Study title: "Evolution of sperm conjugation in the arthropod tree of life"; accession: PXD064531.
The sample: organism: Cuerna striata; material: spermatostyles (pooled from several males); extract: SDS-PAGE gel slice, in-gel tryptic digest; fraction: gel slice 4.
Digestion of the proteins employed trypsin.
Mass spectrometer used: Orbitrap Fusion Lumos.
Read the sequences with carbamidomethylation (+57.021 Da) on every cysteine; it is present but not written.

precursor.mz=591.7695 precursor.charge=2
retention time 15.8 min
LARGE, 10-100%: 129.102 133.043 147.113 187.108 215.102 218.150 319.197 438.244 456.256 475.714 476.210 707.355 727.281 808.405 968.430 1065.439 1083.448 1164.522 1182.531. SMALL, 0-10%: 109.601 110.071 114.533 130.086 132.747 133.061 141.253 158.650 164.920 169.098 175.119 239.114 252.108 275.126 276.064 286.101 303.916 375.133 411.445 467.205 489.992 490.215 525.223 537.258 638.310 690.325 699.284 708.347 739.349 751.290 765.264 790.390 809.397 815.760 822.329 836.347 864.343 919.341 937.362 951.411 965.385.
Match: VDCTNHHTAK
Match probability: 99%
PTMs: only the fixed ones
Theoretical neutral mass: 1181.5248 Da
Error: -0.3 ppm
Matched intensity: 61%
Cleavages seen: 7 of 9
Residues whose order the peaks leave open: V1-D2, N5-H6
Peak identities: 110.071 immonium H, 129.102 y1-H2O, 130.086 y1-NH3, 133.043 immonium C(cam), 147.113 y1, 187.108 a2, 215.102 b2, 218.150 y2, 239.114 HT internal, 252.108 NH internal, 275.126 HH internal, 276.064 DC internal, 319.197 y3, 375.133 b3, 438.244 y4-H2O, 456.256 y4, 475.714 y8-H2O++, 476.210 y8-NH3++, 490.215 TNHH internal, 690.325 y6-NH3, 699.284 a6, 707.355 y6, 727.281 b6, 790.390 y7-H2O, 808.405 y7, 836.347 a7, 864.343 b7, 951.411 y8-NH3, 965.385 b8, 968.430 y8, 1182.531 prec